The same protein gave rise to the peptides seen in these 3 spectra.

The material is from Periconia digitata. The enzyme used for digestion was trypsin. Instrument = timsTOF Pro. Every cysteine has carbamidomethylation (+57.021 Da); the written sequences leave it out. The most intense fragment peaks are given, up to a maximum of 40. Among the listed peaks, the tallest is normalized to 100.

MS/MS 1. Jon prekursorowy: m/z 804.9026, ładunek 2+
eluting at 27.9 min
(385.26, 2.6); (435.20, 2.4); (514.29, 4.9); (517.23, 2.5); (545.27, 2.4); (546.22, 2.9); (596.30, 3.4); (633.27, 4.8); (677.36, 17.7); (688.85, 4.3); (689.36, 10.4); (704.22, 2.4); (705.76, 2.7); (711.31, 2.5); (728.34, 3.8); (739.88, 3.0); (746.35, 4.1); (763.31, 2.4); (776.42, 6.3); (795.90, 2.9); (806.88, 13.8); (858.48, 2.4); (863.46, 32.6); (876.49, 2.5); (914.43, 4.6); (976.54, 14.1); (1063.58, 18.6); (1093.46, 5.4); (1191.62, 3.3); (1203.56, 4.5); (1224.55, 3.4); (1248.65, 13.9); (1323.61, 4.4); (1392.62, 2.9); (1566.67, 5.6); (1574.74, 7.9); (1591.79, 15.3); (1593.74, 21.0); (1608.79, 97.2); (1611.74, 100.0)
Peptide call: MTQGQSISVYELPR (firm, 99%)
Assignments: 385.26: y(3) +LPR; 514.29: y(4) +E; 677.36: y(5) +Y; 776.42: y(6) +V; 863.46: y(7) +S; 976.54: y(8) +I; 1063.58: y(9) +S; 1191.62: y(10) +Q; 1248.65: y(11) +G; 688.85: y(12)++ +Q; 546.22: b(5); 633.27: b(6) +S; 746.35: b(7) +I; 1224.55: b(11); 728.34: b(7)-H2O; 914.43: b(9)-H2O; 795.90: prec-H2O++; 1608.79: prec

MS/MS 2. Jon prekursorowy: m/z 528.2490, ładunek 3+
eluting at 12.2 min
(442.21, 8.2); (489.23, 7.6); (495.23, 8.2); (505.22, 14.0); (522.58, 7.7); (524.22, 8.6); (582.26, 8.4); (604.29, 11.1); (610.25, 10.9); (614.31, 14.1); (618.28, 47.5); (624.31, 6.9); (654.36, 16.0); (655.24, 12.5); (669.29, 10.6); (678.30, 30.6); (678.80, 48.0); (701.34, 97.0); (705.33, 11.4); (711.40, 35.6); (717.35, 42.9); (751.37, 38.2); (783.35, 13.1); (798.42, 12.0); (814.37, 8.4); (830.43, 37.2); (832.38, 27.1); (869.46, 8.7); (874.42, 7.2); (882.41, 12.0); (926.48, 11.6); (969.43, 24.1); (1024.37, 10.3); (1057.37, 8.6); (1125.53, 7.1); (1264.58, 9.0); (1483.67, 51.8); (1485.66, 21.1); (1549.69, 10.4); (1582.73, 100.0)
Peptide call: VKDDGVHMPVGEDGK (firm, 99%)
Assignments: 505.22: y(5); 604.29: y(6) +V; 701.34: y(7) +P; 832.38: y(8) +M; 969.43: y(9) +H; 1125.53: y(11) +GV; 678.30: y(13)++ +DD; 1483.67: y(14) +K; 495.23: y(14)+++; 614.31: b(6); 751.37: b(7) +H; 882.41: b(8) +M; 1264.58: b(12); 814.37: y(8)-H2O; 669.29: y(13)-H2O++; 522.58: prec-NH3+++; 1582.73: prec; 678.80: y(13)++ isotope

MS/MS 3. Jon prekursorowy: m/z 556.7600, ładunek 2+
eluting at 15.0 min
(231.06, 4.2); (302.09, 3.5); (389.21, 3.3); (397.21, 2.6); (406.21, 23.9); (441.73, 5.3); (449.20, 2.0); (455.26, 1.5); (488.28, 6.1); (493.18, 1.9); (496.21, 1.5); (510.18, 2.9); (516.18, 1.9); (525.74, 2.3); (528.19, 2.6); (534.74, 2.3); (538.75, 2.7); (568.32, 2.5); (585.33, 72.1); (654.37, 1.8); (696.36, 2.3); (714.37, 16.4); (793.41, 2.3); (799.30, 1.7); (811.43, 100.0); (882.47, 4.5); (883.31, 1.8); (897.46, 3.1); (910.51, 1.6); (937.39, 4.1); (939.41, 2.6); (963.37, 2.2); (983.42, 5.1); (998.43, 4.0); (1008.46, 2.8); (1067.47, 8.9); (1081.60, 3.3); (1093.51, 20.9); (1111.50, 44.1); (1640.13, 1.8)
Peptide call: DDAPEPVVDR (firm, 99%)
Assignments: 389.21: y(3) +VDR; 488.28: y(4) +V; 585.33: y(5) +P; 714.37: y(6) +E; 811.43: y(7) +P; 406.21: y(7)++; 441.73: y(8)++ +A; 231.06: b(2) +DD; 302.09: b(3) +A; 528.19: b(5) +PE; 696.36: y(6)-H2O; 793.41: y(7)-H2O; 397.21: y(7)-H2O++; 510.18: b(5)-H2O

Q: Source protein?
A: Eukaryotic translation initiation factor 3 subunit B (PRT1, A0A9W4XS54).

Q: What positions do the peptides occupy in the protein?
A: VKDDGVHMPVGEDGK (71-85), DDAPEPVVDR (182-191), MTQGQSISVYELPR (326-339).

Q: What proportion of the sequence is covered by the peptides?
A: The protein has 737 residues and they cover 39 of them (5%).